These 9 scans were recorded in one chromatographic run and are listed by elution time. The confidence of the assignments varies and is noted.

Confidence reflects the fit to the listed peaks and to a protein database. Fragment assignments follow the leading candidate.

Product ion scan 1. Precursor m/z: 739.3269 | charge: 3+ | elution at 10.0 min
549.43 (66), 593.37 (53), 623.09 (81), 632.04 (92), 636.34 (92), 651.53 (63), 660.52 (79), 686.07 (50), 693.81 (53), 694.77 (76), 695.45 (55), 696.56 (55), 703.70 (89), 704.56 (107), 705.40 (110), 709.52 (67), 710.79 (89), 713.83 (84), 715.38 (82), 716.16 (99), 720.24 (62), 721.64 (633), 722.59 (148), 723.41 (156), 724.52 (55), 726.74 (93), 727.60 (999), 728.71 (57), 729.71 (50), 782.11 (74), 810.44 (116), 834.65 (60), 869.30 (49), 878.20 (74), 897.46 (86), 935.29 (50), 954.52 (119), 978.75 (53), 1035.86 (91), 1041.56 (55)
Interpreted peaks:
* 549.43 = y5
* 636.34 = y6 +S
* 723.41 = y7 +S
* 810.44 = y8 +S
* 897.46 = y9 +S
* 954.52 = y10 +G
* 1041.56 = y11 +S
* 593.37 = y13^2+ +SG
* 632.04 = b14^2+
* 660.52 = b15^2+ +G
* 834.65 = b19^2+
* 705.40 = y7-H2O
* 623.09 = b14-H2O^2+
* 724.52 = y7 isotope
Leading candidate: KAAQEASNSSGSGSGSSSSSNSNK (confidence 99%)
Protein match: Cell wall-associated hydrolase, NlpC family (SAMN02745229_02860, A0A1M6A0W0)

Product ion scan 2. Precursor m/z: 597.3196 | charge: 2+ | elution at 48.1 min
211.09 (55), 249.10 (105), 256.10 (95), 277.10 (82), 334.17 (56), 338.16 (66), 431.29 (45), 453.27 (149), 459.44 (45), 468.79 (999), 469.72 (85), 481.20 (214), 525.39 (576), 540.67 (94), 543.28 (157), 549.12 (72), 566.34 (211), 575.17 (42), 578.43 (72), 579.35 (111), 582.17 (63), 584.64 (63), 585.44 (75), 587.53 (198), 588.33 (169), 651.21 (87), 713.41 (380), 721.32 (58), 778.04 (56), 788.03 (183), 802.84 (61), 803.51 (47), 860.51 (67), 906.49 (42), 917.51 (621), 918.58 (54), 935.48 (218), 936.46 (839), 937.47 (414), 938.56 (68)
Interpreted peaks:
* 543.28 = y6
* 713.41 = y8 +LG
* 860.51 = y9 +F
* 917.51 = y10 +G
* 459.44 = y10^2+
* 540.67 = y11^2+ +Y
* 277.10 = b2 +IY
* 334.17 = b3 +G
* 481.20 = b4 +F
* 651.21 = b6 +LG
* 249.10 = a2
* 453.27 = a4
* 566.34 = a5
* 918.58 = y10 isotope
Leading candidate: IYGFLGPNGAGK (confidence 90%)

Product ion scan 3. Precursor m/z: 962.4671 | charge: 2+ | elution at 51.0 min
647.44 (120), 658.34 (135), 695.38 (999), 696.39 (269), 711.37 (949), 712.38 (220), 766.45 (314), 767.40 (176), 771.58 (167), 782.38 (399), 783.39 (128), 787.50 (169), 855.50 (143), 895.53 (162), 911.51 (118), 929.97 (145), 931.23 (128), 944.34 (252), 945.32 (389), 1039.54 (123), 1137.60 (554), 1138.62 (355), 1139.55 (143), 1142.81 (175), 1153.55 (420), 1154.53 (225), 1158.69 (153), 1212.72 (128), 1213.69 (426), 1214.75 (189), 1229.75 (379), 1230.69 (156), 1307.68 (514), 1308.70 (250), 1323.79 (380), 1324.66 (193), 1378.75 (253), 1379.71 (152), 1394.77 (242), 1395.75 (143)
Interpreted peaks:
* 711.37 = y5
* 782.38 = y6 +A
* 911.51 = y7 +E
* 1039.54 = y8 +Q
* 1153.55 = y9 +N
* 1323.79 = y11 +GI
* 1394.77 = y12 +A
* 855.50 = y15^2+ +AMI
* 658.34 = b7
* 771.58 = b8 +I
* 1142.81 = b11 +NQE
* 1213.69 = b12 +A
* 712.38 = y5 isotope
* 783.39 = y6 isotope
* 1154.53 = y9 isotope
* 1214.75 = b12 isotope
* 1324.66 = y11 isotope
* 1395.75 = y12 isotope
Leading candidate: ITAMIAGINQEAPM(ox)EYR (confidence 90%); alternatively ITAM(ox)IAGINQEAPMEYR (confidence 5%)
Protein match: Diguanylate cyclase (GGDEF) domain-containing protein (SAMN02745229_02668, A0A1M5ZTX6)

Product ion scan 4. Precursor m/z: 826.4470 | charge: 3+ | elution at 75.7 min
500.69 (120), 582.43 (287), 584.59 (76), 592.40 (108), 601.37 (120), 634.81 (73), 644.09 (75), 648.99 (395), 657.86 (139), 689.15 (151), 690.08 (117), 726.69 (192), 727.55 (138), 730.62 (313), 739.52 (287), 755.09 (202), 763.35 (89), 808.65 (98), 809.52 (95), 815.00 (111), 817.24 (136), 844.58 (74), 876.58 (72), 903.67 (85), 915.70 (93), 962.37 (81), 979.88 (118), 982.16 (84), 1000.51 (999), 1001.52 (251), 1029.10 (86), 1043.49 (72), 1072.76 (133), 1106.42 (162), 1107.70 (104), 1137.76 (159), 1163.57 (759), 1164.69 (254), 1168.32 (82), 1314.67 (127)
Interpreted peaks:
* 903.67 = y9
* 1000.51 = y10 +P
* 500.69 = y10^2+
* 1163.57 = y11 +Y
* 582.43 = y11^2+
* 817.24 = y16^2+
* 584.59 = b6
* 844.58 = b8 +FL
* 1043.49 = b10 +AQ
* 601.37 = b12^2+ +GT
* 1314.67 = b13 +I
* 657.86 = b13^2+
* 739.52 = b14^2+ +Y
* 1137.76 = b22^2+
* 592.40 = b12-H2O^2+
* 648.99 = b13-H2O^2+
* 730.62 = b14-H2O^2+
* 689.15 = y7 or y13^2+
* 1001.52 = y10 isotope
* 1164.69 = y11 isotope
Leading candidate: KIGAVDFLAQGTIYPDVVESGIGK (confidence 90%)
Protein match: GMP synthase [glutamine-hydrolyzing] (guaA, A0A1M6A0E2)

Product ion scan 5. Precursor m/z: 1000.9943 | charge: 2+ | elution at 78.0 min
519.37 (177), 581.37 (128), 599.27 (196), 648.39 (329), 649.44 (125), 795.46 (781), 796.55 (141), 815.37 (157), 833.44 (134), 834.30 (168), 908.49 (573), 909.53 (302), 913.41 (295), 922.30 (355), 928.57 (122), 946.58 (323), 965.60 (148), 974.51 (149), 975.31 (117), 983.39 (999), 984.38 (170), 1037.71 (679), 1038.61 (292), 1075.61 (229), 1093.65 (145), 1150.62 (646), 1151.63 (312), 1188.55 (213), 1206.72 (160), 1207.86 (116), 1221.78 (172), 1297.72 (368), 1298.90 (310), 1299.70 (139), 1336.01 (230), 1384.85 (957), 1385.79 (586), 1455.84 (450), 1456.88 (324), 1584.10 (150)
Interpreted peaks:
* 519.37 = y5
* 648.39 = y6 +E
* 795.46 = y7 +F
* 908.49 = y8 +L
* 1037.71 = y9 +E
* 1150.62 = y10 +L
* 1297.72 = y11 +F
* 1384.85 = y12 +S
* 1455.84 = y13 +A
* 922.30 = y17^2+
* 1093.65 = b11
* 1206.72 = b12 +L
* 599.27 = b7-H2O
* 833.44 = b9-H2O
* 946.58 = b10-H2O
* 1075.61 = b11-H2O
* 796.55 = y7 isotope
* 909.53 = y8 isotope
* 1038.61 = y9 isotope
* 1151.63 = y10 isotope
* 1207.86 = b12 isotope
* 1298.90 = y11 isotope
* 1385.79 = y12 isotope
* 1456.88 = y13 isotope
Leading candidate: GTTGTQASFLELFEGDLSK (confidence 99%)
Protein match: Adenylosuccinate lyase (SAMN02745229_01480, A0A1M5YGV9)

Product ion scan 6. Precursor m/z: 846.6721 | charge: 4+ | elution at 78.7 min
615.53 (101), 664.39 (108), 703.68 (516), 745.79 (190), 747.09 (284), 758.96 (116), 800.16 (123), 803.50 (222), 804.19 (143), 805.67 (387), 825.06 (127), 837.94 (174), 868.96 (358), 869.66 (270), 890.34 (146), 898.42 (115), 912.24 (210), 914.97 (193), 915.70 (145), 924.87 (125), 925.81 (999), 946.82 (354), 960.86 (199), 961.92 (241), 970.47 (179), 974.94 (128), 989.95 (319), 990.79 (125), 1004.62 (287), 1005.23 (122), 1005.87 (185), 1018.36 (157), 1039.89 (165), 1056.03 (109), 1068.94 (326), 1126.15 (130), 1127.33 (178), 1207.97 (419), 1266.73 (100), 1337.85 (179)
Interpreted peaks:
* 703.68 = y14^2+
* 747.09 = y15^2+ +S
* 803.50 = y16^2+ +L
* 868.96 = y17^2+ +M
* 925.81 = y18^2+ +I
* 960.86 = y19^2+ +A
* 1004.62 = y20^2+ +S
* 1068.94 = y22^2+ +GA
* 1126.15 = y23^2+ +D
* 1207.97 = y24^2+ +Y
* 970.47 = b10
* 890.34 = b18^2+
* 946.82 = b19^2+ +L
* 989.95 = b20^2+ +S
* 805.67 = y7 or y24^3+
* 1018.36 = b21^2+ or y31-H2O^3+
Leading candidate: AEISDVANAVYDGASAIMLSGESAAGKYPVEAVK (confidence 90%)
Protein match: Pyruvate kinase (SAMN02745229_03024, A0A1M6ASV9)

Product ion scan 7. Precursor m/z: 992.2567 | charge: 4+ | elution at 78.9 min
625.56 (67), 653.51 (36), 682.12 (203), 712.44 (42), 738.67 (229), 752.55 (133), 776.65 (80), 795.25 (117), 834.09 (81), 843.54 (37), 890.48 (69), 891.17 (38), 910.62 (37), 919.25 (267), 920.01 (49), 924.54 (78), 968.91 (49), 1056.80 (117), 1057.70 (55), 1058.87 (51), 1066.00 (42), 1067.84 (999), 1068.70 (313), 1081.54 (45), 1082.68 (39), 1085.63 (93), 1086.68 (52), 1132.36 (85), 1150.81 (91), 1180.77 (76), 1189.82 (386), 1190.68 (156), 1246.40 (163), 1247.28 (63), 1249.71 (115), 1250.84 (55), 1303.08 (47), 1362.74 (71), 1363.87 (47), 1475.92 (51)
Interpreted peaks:
* 712.44 = y5
* 843.54 = y6 +M
* 1085.63 = y8 +NQ
* 776.65 = y12^2+
* 834.09 = y13^2+ +D
* 890.48 = y14^2+ +L
* 919.25 = y15^2+ +G
* 1067.84 = y18^2+ +PTV
* 1132.36 = y19^2+ +E
* 1189.82 = y20^2+ +D
* 1246.40 = y21^2+ +L
* 653.51 = b7
* 752.55 = b8 +V
* 924.54 = b10 +GD
* 1249.71 = b13 +PEV
* 1362.74 = b14 +I
* 682.12 = b14^2+
* 1475.92 = b15 +I
* 738.67 = b15^2+
* 795.25 = b16^2+ +L
* 1056.80 = b21-H2O^2+
* 1150.81 = b23^2+ or b12
* 1086.68 = y8 isotope
* 1250.84 = b13 isotope
* 1363.87 = b14 isotope
Leading candidate: VGLAQALVGDPEVIILDEPTVGLDPQQINQMQDFM(ox)R (confidence 75%); alternatively VGLAQALVGDPEVIILDEPTVGLDPQQINQM(ox)QDFMR (confidence 25%)
Protein match: ABC-2 type transport system ATP-binding protein (SAMN02745229_01063, A0A1M5WLF3)

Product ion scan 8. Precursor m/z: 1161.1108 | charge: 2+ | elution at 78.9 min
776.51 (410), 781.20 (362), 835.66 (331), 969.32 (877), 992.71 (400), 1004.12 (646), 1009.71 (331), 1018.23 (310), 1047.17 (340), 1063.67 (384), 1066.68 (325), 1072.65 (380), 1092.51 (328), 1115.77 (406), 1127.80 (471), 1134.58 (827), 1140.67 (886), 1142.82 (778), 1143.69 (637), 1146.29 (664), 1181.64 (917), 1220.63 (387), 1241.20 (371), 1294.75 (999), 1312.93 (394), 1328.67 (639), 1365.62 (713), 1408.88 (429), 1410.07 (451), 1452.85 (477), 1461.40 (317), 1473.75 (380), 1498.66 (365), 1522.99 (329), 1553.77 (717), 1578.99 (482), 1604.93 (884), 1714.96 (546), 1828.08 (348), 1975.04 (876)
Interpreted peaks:
* 1066.68 = y9
* 1181.64 = y10 +D
* 1294.75 = y11 +L
* 1365.62 = y12 +A
* 1452.85 = y13 +S
* 1553.77 = y14 +T
* 1140.67 = b11
* 1498.66 = b14 +DNE
* 1714.96 = b16 +SE
* 1828.08 = b17 +L
* 1975.04 = b18 +F
Leading candidate: ILILDEATSALDNESELFVTK (confidence 99%)
Protein match: ATP-binding cassette, subfamily B (SAMN02745229_02420, A0A1M5ZM49)

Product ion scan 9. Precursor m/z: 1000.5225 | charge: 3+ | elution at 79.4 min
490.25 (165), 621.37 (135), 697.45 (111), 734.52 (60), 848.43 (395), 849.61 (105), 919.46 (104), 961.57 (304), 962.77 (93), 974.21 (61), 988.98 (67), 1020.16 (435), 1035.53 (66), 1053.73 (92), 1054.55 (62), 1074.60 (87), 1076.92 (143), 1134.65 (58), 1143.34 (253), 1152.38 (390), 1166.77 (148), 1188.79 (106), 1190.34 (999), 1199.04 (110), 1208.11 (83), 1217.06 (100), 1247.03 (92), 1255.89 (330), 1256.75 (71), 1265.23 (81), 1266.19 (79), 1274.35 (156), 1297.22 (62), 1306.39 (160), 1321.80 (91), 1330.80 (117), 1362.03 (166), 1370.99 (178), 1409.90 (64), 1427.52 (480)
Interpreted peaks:
* 490.25 = y4
* 621.37 = y5 +M
* 734.52 = y6 +L
* 848.43 = y7 +N
* 961.57 = y8 +L
* 1074.60 = y9 +L
* 1188.79 = y10 +N
* 974.21 = y17^2+
* 1152.38 = y21^2+
* 1217.06 = y22^2+ +E
* 1274.35 = y23^2+ +D
* 1330.80 = y24^2+ +L
* 697.45 = b6
* 1053.73 = b10
* 1166.77 = b11 +L
* 1409.90 = b13 +NE
* 1020.16 = b19^2+
* 1076.92 = b20^2+ +L
* 1190.34 = b22^2+ +NL
* 1255.89 = b23^2+ +M
* 1306.39 = b24^2+ +T
* 1370.99 = b25^2+ +E
* 1427.52 = b26^2+ +L
* 1143.34 = y21-H2O^2+
* 1265.23 = y23-H2O^2+
* 1321.80 = y24-H2O^2+
* 1035.53 = b10-H2O
* 1297.22 = b24-H2O^2+
* 849.61 = y7 isotope
* 962.77 = y8 isotope
* 1054.55 = b10 isotope
Leading candidate: LLILDEPTSALNEADSENLLNLMTELK (confidence 99%)
Protein match: Putative multiple sugar transport system ATP-binding protein (SAMN02745229_01099, A0A1M5WP58)

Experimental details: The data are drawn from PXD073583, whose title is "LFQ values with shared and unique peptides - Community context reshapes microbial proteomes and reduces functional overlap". Sample details: medium: YCFA medium. Proteins were subjected to digestion with trypsin. Tandem mass spectra were obtained by CID. Expect fragment mass errors of up to 0.5 m/z.